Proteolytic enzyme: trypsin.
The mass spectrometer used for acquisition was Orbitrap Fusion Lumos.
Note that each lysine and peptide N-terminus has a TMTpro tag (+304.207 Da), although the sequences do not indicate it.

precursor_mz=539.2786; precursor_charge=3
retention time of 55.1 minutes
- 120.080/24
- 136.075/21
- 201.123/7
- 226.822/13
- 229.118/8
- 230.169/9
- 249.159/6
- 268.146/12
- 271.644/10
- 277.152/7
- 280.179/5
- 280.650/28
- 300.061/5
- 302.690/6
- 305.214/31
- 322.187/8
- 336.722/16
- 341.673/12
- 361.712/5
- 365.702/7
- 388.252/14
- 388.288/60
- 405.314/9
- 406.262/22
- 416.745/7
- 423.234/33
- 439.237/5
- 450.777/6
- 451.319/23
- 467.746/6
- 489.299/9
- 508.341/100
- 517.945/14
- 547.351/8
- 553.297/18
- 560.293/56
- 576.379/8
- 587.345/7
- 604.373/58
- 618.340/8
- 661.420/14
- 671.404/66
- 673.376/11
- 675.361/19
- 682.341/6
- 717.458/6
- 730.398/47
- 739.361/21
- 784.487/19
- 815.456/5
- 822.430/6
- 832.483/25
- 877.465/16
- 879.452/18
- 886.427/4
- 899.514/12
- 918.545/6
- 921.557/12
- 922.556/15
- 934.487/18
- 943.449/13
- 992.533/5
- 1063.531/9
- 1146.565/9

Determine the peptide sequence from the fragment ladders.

The 3+ precursor ion, m/z 539.2786, has neutral mass 1614.814 Da.

y ions: C-terminus first, starting mass water plus a proton (19.018):
y2 322.187: +303.169 = a gap that could be F + R
y3 423.234: +101.047 = T
y4 560.293: +137.059 = H
y5 673.376: +113.083 = L/I
y6 730.398: +57.022 = G
y7 877.465: +147.067 = F
y8 934.487: +57.022 = G
y9 1063.531: +129.044 = E
From the last y ion to the whole peptide (MH+): 552.29 = a gap that could be M(+15.99) + T, after taking off the terminal +304.21

Reading from the N-terminal end, the b series starts at a proton (1.007):
b1 406.262: +405.255 = T with the terminal +304.21
b2 553.297: +147.035 = M(+15.99)
b3 682.341: +129.044 = E
b4 739.361: +57.020 = G
b5 886.427: +147.066 = F
b6 943.449: +57.022 = G

Combined: TM(ox)EGFGLHT<303.169>. These steps give only the mass of each gap. Read L as L or I.

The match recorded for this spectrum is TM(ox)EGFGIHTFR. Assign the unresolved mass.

FR accounts for the 303.169 gap (calc. 303.170).
Its calculated mass is 1614.815 Da, and the precursor gives 1614.814.

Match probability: 0.99
Interpreted peaks: 560.293 = y4+; 730.398 = y6+; 423.234 = y3+; 305.214 = tag ion; 280.650 = y4++; 120.080 = Imm-F; 406.262 = b1+; 739.361 = b4+; 675.361 = b4-CH4SO+; 553.297 = b2+; 879.452 = b6-CH4SO+; 934.487 = y8+; 877.465 = y7+; 517.945 = precursor-CH4SO+++; 943.449 = b6+; 673.376 = y5+; 271.644 = y4-H2O++; 1063.531 = y9+; 489.299 = b2-CH4SO+; 1146.565 = y10-CH4SO+; 618.340 = b3-CH4SO+; 322.187 = y2+; 365.702 = y6++; 682.341 = b3+; 822.430 = b5-CH4SO+; 467.746 = y8++; 439.237 = y7++; 992.533 = b7-CH4SO+; 886.427 = b5+